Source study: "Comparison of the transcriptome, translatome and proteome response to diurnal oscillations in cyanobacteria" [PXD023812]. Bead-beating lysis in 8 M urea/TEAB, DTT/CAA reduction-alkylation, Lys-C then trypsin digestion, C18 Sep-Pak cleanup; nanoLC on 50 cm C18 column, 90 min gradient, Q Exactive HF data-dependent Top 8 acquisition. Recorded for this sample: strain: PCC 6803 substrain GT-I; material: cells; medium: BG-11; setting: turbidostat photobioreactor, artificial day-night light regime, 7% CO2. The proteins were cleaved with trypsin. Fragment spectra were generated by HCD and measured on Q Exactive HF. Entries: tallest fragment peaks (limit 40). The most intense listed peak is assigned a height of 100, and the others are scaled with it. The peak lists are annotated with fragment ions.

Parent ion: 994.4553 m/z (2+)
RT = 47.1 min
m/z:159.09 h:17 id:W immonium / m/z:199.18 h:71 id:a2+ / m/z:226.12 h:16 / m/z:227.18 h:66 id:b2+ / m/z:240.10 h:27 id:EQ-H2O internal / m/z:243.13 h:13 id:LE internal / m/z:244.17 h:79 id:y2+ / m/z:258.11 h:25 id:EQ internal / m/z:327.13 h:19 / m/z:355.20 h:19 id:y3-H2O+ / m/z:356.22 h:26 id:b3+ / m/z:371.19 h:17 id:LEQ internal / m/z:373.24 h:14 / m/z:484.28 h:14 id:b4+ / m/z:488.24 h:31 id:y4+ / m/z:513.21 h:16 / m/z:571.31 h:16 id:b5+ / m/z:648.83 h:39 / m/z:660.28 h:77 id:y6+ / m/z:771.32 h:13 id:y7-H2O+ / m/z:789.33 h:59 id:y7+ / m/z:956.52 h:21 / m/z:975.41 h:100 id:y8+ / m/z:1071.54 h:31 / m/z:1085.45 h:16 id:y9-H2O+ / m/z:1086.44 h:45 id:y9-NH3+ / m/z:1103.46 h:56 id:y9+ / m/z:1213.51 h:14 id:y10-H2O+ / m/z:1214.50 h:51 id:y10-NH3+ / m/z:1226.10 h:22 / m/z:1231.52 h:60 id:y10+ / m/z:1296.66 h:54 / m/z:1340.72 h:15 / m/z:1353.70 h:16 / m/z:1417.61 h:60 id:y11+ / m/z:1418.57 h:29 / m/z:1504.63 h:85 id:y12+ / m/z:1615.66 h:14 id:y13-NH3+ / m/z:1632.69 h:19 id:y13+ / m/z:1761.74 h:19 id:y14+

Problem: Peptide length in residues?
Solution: 16 residues in total.

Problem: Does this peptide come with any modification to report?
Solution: Modifications to report: none.

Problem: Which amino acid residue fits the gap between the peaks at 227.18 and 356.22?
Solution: For a gap of 129.04, the match is glutamate (E), with residue mass 129.04.

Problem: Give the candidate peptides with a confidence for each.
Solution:
1. LLEQSWQQWEGDDEPK 99%

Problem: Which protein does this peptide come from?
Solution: Ycf45 protein (ycf45, P72964), residues 397 to 412.

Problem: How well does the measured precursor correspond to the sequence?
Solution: A theoretical m/z of 994.4552 puts the error at +0.1 ppm.